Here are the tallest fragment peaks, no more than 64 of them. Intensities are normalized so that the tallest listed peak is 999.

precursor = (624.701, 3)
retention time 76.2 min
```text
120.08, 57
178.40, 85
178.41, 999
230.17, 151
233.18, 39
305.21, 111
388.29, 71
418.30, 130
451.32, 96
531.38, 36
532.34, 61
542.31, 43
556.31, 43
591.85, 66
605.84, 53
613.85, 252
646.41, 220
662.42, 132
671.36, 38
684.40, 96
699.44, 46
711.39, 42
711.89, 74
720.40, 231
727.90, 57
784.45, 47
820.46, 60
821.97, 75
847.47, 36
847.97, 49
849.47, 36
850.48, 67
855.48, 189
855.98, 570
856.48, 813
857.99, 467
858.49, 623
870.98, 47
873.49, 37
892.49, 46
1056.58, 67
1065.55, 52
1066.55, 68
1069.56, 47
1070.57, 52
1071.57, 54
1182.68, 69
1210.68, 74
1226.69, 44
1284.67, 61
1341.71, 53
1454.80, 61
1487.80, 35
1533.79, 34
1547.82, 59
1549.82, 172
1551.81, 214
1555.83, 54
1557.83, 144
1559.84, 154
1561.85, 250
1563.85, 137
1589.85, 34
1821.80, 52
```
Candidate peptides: none found
Neutral mass: 1871.081 Da

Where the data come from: In terms of species, the sample is from Homo sapiens. enzyme=trypsin. The measurements used Orbitrap Fusion Lumos as the mass spectrometer and HCD for fragmentation.